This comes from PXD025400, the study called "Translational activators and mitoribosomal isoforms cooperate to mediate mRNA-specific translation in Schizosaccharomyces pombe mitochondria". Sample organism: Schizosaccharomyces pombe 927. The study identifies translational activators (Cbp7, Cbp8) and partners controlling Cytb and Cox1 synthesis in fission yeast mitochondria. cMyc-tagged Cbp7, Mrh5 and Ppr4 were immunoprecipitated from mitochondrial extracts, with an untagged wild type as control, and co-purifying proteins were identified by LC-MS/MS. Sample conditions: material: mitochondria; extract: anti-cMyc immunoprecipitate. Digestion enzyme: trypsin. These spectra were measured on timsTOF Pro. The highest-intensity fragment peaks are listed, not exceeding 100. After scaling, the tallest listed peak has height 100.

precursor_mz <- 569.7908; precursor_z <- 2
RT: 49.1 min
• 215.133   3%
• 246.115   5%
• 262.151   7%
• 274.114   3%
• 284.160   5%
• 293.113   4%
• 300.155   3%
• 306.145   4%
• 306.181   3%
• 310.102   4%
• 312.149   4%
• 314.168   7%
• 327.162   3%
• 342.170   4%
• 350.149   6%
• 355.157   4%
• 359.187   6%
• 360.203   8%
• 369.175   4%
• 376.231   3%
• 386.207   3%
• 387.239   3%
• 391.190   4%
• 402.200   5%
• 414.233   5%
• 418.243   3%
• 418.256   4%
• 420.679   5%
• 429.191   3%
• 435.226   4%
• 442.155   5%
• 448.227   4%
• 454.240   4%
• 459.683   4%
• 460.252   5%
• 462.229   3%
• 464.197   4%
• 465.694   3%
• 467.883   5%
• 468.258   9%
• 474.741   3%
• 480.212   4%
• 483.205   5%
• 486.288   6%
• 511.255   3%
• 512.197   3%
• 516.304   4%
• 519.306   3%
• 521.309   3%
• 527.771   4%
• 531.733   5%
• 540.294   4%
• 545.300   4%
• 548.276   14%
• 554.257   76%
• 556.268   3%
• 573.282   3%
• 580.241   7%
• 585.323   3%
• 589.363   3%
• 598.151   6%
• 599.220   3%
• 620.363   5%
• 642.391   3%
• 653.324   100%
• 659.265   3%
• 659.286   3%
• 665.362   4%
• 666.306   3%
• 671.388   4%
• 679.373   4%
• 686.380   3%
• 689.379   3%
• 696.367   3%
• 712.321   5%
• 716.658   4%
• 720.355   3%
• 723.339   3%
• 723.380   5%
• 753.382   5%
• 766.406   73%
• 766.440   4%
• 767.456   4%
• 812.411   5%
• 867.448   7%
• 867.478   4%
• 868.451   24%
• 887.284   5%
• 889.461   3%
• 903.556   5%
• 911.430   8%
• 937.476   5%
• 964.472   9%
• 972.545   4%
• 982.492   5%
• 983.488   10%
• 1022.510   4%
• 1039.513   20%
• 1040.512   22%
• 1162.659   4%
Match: VGN(+0.98)TLVYESR, highly likely
PTMs: deamidation on N3 | Monoisotopic mass: 1137.5666 Da | Error: +0.4 ppm | Matched intensity: 46% | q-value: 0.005 | Source protein: Dolichyl-diphosphooligosaccharide--protein glycosyltransferase subunit 1 (ost1, Q10176) | Organism: Schizosaccharomyces pombe | Observed mass: 1137.567 Da | Stretches of unproven order: none
Annotation: {"262.151": "y2 +SR", "391.190": "y3 +E", "554.257": "y4 +Y", "653.324": "y5 +V", "327.162": "y5²⁺", "766.406": "y6 +L", "867.448": "y7 +T", "982.492": "y8 +N(+0.98)", "1039.513": "y9 +G", "585.323": "b6", "964.472": "b9 +YES", "511.255": "y9-H2O²⁺", "355.157": "b4-H2O", "293.113": "internal YE", "1040.512": "y9+i"}